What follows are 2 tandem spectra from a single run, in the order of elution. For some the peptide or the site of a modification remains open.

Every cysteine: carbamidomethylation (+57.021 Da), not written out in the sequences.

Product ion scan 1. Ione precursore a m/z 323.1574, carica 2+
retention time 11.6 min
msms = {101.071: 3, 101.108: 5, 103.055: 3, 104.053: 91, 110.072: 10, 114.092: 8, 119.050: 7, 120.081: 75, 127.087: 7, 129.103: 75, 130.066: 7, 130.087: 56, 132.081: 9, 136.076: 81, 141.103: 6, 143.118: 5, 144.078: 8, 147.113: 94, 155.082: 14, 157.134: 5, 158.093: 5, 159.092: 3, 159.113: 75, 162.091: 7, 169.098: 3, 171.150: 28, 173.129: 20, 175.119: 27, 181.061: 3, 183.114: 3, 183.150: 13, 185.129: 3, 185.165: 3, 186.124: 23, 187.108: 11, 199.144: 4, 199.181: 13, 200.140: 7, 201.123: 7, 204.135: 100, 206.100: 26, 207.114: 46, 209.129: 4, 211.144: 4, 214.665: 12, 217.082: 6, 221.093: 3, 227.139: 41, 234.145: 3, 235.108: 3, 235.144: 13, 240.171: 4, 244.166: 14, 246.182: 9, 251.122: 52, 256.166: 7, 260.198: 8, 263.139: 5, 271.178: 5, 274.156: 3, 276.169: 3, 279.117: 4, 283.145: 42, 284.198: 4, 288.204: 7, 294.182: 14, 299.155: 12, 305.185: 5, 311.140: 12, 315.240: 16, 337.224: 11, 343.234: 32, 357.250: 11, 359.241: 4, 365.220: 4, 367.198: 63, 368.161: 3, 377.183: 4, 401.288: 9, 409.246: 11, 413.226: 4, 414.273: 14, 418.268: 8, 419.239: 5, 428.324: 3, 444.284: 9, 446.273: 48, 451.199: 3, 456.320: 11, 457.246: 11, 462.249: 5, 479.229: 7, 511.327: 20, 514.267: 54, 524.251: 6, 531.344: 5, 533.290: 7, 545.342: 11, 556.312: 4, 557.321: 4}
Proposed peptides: no reliable match
Precursor neutral mass: 644.300 Da

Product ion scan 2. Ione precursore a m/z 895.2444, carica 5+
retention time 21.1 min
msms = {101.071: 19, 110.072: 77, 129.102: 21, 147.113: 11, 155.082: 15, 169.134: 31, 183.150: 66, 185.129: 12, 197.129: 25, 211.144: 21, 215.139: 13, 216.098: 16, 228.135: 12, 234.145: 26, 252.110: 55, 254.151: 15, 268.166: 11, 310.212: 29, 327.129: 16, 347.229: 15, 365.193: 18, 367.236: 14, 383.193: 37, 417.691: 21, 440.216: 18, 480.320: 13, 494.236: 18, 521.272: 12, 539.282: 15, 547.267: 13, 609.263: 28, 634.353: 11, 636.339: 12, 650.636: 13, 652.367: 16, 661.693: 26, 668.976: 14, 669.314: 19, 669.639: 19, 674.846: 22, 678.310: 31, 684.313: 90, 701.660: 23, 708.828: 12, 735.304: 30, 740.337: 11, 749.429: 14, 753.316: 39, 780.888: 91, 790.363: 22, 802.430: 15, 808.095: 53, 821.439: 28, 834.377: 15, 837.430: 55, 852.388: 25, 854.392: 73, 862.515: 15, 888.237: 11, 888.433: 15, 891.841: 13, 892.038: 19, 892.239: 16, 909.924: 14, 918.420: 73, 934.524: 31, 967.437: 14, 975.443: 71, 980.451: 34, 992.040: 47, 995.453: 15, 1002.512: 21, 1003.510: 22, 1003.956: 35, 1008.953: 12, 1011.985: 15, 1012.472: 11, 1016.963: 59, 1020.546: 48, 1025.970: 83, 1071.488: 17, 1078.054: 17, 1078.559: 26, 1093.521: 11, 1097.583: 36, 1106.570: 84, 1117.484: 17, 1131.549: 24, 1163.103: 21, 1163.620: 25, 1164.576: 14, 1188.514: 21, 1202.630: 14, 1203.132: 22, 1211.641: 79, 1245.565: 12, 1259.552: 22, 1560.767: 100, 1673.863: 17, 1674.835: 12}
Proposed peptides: none found
Precursor neutral mass: 4471.186 Da

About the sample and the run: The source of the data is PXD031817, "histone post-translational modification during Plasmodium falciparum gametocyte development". Sample source (organism): Plasmodium falciparum 3D7. Sample conditions: strain: 3D7; material: gametocytes; extract: acid-extracted histones, in-gel digest. Proteins were proteolysed with trypsin. Instrument of acquisition: Q Exactive Plus.